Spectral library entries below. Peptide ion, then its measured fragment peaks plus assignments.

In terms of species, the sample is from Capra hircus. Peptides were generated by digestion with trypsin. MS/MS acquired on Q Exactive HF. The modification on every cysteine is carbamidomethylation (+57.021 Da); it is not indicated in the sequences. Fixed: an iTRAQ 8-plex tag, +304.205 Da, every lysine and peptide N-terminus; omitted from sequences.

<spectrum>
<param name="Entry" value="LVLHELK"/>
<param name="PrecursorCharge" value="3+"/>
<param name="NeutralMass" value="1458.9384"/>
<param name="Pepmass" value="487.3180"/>
<moz>102.055 110.071 129.102 130.087 138.066 139.087 141.093 141.102 143.104 145.101 147.109 149.117 153.108 157.097 159.104 163.111 165.117 166.061 197.129 201.182 203.184 205.190 215.120 219.192 221.104 221.193 223.155 223.201 233.132 234.125 239.115 249.099 251.152 267.108 304.224 305.209 346.213 362.180 362.261 370.258 380.194 384.257 390.299 415.752 417.293 418.294 434.779 448.780 451.315 489.366 516.368 517.362 564.399 602.447 612.314 629.452 630.446 675.430 693.440 830.504</moz>
<RelativeIntensity>2 100 2 1 1 2 2 2 3 6 6 2 2 1 1 4 2 2 1 14 4 2 1 9 1 2 2 2 2 1 3 2 3 6 2 8 2 3 1 1 3 5 5 3 3 45 1 3 12 5 3 40 9 3 1 1 28 2 7 2</RelativeIntensity>
<annotation>"E immonium" "H immonium" "" "" "" "" "" "" "" "" "" "" "" "" "" "" "" "" "" "" "" "" "" "" "" "" "" "" "" "" "int HE-CO" "int HE-H2O" "" "int HE" "" "intact tag" "" "" "" "" "" "b4²⁺" "a1" "y4²⁺" "" "b1" "" "b5²⁺" "y1" "a2" "" "b2" "y2" "a3" "" "" "b3" "y3-H2O" "y3" "y4"</annotation>
</spectrum>
Reliability: very high, 99%